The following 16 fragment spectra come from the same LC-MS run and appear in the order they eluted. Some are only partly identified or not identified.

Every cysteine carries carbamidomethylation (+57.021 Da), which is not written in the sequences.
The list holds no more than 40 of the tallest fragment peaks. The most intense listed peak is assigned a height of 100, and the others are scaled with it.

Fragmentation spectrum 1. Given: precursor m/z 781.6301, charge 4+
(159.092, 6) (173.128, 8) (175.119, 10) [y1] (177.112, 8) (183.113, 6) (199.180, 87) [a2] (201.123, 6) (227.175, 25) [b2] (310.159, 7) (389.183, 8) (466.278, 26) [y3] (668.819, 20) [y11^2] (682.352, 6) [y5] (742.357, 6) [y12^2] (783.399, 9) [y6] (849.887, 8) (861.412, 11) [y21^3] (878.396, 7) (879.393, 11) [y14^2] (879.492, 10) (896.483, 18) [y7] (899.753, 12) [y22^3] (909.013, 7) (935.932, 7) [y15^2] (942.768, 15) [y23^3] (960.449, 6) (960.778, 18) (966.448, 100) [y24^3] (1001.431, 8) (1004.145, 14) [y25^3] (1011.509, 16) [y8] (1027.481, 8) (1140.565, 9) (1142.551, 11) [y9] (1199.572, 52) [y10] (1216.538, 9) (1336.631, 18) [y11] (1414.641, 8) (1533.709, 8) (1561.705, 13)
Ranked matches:
1) LIAEDVQDRNVLCNFHGMDLTTDKYR (prob. 0.99)
Source protein: Small ribosomal subunit protein eS1 (RpS3A, P55830)
Order not fixed by the main ion series: V6-V11, C13-N14, T22-D23, K24-Y25

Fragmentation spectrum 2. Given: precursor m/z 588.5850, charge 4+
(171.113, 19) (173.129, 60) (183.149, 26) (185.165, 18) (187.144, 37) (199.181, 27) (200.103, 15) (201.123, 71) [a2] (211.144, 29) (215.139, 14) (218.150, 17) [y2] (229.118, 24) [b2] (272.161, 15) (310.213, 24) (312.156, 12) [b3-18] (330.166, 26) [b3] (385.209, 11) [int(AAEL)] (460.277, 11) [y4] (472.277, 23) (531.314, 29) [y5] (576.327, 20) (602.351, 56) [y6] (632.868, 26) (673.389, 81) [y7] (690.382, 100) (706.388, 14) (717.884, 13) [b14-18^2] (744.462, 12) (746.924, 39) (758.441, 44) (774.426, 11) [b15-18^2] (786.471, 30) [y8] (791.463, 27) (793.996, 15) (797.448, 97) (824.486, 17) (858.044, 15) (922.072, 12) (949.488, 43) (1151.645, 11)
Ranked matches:
1) DITLVAHSKAVETSLLAAAELAK (prob. 0.90)
Source protein: Pyruvate dehydrogenase E1 component subunit beta, mitochondrial (Pdhb, Q7K5K3)
Order not fixed by the main ion series: D1-I2, L4-L15, E20-L21, A22-K23

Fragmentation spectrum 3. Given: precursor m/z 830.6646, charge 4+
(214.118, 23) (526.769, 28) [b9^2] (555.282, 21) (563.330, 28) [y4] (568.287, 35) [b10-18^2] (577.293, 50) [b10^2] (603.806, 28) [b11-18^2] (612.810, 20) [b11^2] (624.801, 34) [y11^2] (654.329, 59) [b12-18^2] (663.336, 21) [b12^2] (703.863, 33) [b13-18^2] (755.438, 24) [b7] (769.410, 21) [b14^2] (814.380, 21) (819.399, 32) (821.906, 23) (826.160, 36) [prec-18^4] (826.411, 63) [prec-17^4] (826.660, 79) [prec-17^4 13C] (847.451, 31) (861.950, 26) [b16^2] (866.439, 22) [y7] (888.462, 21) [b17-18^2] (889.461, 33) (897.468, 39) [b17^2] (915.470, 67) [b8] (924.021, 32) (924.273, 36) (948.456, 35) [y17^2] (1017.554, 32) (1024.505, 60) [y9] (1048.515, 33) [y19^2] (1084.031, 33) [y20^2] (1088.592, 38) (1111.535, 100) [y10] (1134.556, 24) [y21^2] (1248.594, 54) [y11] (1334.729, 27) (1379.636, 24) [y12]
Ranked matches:
1) EAVRVSICHTATVIANAFMHSGTTSDQFLR (prob. 0.99)
Source protein: 26S proteasome non-ATPase regulatory subunit 1 (Rpn2, Q9V3P6)
Order not fixed by the main ion series: E1-I7, A15-N16, G22-T23, T24-D26, Q27-R30
Looks chimeric with: NVIFVAGLGGIGLDTSK, 2+, precursor 830.97. Ions: 214.118 (b2), 847.451 (y9), 1017.554 (y11), 1088.592 (y12), 1334.729 (y14)

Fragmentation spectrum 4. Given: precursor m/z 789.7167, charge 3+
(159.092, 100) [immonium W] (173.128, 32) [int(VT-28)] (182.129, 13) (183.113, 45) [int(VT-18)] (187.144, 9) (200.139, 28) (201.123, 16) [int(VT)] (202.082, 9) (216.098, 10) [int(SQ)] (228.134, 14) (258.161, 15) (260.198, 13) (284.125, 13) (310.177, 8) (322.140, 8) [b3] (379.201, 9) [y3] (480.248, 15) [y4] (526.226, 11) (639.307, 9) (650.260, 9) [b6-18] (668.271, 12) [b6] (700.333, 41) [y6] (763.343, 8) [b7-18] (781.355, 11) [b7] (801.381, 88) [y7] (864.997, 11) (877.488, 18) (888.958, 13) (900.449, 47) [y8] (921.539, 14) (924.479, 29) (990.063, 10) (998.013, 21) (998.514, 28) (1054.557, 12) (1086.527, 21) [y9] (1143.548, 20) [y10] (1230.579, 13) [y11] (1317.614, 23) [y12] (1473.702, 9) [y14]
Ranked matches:
1) SAYSQMLIGVSSGWVTGYTTMK (prob. 0.99)
Source protein: RE45833p (Fundc1, Q9VL16)
Order not fixed by the main ion series: S1-Y3, S4-M6, G9-V10, G17-Y18, T20-K22

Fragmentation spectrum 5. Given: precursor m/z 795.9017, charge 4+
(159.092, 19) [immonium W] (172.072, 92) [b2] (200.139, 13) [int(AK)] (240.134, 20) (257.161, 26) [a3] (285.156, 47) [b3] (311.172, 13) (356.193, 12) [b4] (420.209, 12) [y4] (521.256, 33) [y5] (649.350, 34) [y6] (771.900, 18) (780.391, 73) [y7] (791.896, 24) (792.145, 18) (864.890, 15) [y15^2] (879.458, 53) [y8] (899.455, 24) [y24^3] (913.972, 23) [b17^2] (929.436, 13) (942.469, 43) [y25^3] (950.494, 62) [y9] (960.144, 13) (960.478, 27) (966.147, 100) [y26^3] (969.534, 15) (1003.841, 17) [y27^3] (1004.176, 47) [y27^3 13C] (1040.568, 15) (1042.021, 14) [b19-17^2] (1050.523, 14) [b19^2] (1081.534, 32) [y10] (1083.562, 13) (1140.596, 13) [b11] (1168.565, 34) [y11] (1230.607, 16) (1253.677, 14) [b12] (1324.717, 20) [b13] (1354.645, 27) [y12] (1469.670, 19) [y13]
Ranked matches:
1) GNIAESLLREGLAKCVDWSMAVMKTGTDK (prob. 0.99)
Source protein: Staphylococcal nuclease domain-containing protein 1 (Tudor-SN, Q9W0S7)
Order not fixed by the main ion series: G1-N2, S6-G11, C15-V16, G26-K29

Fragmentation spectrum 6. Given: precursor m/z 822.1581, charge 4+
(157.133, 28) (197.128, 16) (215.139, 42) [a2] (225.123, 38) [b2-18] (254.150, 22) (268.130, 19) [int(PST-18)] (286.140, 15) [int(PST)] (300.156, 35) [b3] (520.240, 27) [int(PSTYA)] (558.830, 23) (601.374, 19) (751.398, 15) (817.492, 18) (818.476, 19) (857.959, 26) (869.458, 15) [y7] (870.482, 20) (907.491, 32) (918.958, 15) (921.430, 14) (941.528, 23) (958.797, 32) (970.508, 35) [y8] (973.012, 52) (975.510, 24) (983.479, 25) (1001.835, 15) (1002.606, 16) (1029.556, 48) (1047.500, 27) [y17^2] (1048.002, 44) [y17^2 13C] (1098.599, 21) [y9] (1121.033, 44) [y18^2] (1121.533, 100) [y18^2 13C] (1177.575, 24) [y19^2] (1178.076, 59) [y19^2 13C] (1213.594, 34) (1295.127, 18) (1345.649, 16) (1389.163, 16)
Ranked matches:
1) ELGLPSTYAIFEEESYNMIKTHIQQTSR (prob. 0.90)
Source protein: Farnesyl pyrophosphate synthase (Fpps, Q7KN61)
Order not fixed by the main ion series: E1-G3, L4-A9, E12-I19, H22-R28

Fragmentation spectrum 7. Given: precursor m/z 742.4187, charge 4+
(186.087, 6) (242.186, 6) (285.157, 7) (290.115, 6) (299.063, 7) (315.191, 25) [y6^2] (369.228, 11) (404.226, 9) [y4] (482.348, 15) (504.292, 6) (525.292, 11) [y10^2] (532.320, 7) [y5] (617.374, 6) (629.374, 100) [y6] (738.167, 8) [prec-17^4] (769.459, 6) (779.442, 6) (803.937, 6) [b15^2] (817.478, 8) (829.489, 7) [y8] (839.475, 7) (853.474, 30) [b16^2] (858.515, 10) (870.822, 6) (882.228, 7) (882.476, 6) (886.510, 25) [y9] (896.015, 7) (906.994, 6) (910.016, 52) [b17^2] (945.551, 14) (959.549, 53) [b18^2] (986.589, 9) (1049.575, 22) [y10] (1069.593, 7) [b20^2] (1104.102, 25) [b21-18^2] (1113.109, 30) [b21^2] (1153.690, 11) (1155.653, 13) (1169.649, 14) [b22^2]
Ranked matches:
1) TVGERGFLGLYRGLSVLVYGSIPKSAAR (prob. 0.90)
Source protein: Citrate transport protein (sea, Q7KSQ0)
Order not fixed by the main ion series: T1-S15, S25-R28

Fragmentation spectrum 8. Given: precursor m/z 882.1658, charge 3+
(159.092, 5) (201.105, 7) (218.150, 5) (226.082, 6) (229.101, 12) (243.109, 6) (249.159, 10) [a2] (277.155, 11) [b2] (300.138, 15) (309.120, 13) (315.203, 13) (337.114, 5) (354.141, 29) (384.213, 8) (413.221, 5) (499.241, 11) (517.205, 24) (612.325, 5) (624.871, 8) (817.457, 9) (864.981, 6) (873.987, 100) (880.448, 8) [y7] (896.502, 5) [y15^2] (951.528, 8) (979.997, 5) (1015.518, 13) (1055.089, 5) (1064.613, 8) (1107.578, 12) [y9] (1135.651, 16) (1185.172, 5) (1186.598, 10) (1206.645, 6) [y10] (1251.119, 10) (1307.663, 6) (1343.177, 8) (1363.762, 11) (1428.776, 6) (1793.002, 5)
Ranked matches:
1) YLFLTSKPVIYLVNLSDKDFIR (prob. 0.60)

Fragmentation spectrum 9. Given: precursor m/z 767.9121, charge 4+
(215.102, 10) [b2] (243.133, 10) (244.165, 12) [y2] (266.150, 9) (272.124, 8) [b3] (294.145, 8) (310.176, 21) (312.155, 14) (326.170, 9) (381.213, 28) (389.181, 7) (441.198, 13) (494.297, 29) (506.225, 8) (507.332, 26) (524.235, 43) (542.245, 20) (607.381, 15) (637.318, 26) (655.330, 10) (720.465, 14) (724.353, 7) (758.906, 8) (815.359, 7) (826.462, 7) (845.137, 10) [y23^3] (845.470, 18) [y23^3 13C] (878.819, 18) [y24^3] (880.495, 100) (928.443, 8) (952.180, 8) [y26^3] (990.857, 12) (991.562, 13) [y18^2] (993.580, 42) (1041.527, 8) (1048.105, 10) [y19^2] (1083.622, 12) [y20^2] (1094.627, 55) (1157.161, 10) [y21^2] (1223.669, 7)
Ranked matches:
1) VDGYTGYFALCAAIKRAIKEGVDVINPK (prob. 0.90)
Source protein: Queuosine 5'-phosphate N-glycosylase/hydrolase (Dmel\CG9752, Q9W2I2)
Order not fixed by the main ion series: V1-D2, G6-Y7, C11-N26, P27-K28

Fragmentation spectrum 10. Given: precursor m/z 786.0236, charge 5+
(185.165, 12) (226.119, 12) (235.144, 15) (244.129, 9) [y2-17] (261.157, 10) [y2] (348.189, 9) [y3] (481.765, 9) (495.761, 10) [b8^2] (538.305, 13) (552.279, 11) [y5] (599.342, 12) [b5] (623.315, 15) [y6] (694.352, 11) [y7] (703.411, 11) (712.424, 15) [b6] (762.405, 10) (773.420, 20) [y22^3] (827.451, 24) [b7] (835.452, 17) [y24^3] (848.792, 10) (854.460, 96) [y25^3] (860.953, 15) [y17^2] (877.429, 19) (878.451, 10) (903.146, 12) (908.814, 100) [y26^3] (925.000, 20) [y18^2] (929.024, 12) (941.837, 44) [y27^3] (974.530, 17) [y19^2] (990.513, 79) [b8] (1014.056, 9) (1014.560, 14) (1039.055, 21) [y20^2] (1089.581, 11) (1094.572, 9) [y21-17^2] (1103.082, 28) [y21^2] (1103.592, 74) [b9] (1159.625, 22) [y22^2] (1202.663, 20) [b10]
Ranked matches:
1) LDKELIDYIVYGSVIQEVKTSNIAREAALAAGFSNK (prob. 0.99)
Source protein: acetyl-CoA C-acyltransferase (Mtpbeta, O77466)
Order not fixed by the main ion series: L1-L5, S13-V14, T20-L29, G32-F33, N35-K36

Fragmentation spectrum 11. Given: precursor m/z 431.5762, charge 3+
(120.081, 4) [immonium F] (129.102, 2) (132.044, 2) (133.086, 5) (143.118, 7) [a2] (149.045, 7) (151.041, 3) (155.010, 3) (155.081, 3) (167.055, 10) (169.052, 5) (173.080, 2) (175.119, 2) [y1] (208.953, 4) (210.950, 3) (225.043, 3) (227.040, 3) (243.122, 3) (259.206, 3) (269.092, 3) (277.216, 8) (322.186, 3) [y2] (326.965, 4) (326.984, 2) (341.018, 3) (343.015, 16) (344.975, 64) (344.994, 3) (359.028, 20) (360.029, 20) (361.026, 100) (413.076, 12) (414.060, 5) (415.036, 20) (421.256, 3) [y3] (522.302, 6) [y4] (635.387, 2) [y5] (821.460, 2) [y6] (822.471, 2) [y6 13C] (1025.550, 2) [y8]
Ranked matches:
1) GIPGFWLTVFR (prob. 0.90)
Source protein: Nucleosome assembly protein NAP-1 (Nap1, Q24150)
Order not fixed by the main ion series: G1-P3, G4-F5

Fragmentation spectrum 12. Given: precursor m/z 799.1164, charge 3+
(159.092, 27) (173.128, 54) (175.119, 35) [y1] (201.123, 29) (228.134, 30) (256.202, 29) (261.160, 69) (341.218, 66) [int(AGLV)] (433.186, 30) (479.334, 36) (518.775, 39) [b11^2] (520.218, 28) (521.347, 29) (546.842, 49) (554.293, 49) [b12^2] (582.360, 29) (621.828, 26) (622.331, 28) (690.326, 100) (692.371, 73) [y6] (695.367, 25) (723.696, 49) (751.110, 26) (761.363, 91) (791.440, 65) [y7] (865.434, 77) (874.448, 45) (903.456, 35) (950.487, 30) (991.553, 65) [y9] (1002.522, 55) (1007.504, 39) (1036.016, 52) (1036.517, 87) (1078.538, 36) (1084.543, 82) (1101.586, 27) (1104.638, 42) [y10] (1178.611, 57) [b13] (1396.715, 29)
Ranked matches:
1) EIHSTGAGLVAAALISIVPGYISR (prob. 0.90)
Order not fixed by the main ion series: E1-A11, S16-I17, P19-S23

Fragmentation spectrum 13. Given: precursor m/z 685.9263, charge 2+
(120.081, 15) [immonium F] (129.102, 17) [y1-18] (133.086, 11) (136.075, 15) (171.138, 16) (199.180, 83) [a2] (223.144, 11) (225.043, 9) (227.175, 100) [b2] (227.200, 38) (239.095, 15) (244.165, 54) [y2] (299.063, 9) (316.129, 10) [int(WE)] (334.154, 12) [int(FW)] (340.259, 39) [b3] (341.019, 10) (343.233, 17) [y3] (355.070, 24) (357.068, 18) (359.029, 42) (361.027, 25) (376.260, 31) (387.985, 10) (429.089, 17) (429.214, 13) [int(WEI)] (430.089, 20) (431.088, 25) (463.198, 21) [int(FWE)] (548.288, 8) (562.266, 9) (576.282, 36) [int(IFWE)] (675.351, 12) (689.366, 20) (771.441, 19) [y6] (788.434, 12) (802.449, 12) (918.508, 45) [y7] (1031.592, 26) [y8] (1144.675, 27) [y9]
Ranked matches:
1) LLLIFWEIVPK (prob. 0.99)
Source protein: Coatomer subunit beta (betaCOP, P45437)
Order not fixed by the main ion series: W6-I8, P10-K11

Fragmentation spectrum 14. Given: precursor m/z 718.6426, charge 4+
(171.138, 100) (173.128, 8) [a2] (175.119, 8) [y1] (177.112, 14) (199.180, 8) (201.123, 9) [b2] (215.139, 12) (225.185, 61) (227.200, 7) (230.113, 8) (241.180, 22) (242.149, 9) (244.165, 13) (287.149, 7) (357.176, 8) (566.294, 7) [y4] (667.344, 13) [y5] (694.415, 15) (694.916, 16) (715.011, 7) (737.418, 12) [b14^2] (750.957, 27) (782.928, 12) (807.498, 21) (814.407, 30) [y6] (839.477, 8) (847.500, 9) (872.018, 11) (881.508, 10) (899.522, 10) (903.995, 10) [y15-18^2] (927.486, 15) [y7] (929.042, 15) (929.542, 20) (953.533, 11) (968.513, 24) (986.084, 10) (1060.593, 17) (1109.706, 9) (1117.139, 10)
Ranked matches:
1) VTGFKDEAKALLSIIETQLFTEYVR (prob. 0.90)
Source protein: tRNA (cytosine(34)-C(5))-methyltransferase (Nsun2, Q9W4M9)
Order not fixed by the main ion series: V1-T2, G3-I14, I15-Q18, E22-V24

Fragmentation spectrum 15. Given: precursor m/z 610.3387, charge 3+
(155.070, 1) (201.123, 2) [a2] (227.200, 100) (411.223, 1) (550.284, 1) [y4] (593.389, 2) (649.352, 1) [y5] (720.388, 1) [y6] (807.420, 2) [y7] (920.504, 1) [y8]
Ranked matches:
1) DLANPTALLLSAVMMLR (prob. 0.90)
Source protein: Probable isocitrate dehydrogenase [NAD] subunit alpha, mitochondrial (Idh3a, Q9VWH4)
Order not fixed by the main ion series: D1-L9, M14-R17

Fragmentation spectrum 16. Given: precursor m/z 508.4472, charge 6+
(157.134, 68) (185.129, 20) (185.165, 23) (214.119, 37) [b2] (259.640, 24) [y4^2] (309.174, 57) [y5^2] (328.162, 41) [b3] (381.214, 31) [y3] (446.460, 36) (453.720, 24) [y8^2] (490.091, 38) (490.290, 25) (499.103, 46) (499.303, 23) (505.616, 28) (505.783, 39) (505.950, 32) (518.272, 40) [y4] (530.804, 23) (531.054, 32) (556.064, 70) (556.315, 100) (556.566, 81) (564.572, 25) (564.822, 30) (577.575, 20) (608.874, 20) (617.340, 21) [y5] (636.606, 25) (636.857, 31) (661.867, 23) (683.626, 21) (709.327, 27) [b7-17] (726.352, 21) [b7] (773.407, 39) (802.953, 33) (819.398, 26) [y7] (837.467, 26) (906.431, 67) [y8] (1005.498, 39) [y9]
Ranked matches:
1) VNNLGNNVTFERSKLKLIVSSDVHFSK (prob. 0.90)
Source protein: Large ribosomal subunit protein eL22 (RpL22, P50887)
Order not fixed by the main ion series: V1-N2, L4-N7, V8-I18, S21-D22, F25-K27

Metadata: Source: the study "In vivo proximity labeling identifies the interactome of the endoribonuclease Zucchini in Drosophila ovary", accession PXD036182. Sample origin: Drosophila melanogaster. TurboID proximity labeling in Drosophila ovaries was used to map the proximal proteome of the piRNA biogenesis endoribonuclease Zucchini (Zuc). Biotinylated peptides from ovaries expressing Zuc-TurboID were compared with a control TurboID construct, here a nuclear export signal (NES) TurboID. The sample: material: ovary; genotype: transgenic Zucchini-TurboID; treatment: bait: Zucchini-TurboID; extract: streptavidin-enriched biotinylated peptides. The digest was prepared with trypsin. Tandem mass spectra were obtained on Orbitrap Eclipse by means of HCD fragmentation.